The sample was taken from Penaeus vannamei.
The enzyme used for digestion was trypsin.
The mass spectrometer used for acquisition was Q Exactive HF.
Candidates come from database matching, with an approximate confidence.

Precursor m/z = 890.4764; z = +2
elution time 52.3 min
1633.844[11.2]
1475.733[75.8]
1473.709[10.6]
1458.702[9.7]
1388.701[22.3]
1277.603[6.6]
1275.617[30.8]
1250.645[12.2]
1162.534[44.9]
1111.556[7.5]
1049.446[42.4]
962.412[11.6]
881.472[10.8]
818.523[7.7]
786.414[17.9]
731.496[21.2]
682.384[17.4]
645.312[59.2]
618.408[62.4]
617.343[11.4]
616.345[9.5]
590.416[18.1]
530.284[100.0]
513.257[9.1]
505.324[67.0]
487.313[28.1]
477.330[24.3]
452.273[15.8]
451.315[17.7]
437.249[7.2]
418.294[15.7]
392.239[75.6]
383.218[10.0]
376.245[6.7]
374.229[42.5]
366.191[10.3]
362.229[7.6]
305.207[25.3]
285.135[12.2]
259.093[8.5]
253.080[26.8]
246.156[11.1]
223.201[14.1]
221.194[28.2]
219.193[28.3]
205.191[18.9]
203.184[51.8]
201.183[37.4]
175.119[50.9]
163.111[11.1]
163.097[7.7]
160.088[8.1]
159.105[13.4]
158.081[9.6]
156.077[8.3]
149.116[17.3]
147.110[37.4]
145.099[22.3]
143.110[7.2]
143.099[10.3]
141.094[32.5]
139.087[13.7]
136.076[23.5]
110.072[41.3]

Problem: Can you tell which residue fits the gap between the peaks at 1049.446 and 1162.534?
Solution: The interval measures 113.088 and matches leucine or isoleucine (L/I), residue mass 113.084.

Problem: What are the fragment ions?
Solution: y4 at 530.284 | b1 at 392.239 | b2 at 505.324 | b3 at 618.408 | y5 at 645.312 | y1 at 175.119 | y10 at 1162.534 | y9 at 1049.446 | imm(H) at 110.072 | y11 at 1275.617 | b2-H2O at 487.313 | a2 at 477.330 | y12 at 1388.701 | b4 at 731.496 | a3 at 590.416 | b9 at 1250.645 | internal-FH at 285.135 | y8 at 962.412 | y2 at 246.156 | precursor-H2O^2 at 881.472 | y3-NH3 at 366.191 | y3 at 383.218 | y4-NH3 at 513.257 | b5 at 818.523

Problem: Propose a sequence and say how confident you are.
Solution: [+304.2054]-SLIISAMDDFHAR, high, 99%

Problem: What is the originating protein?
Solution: Metalloendopeptidase (C7M84_020533, A0A3R7P5D9), residues 84 to 96 (shared; other genes: 1).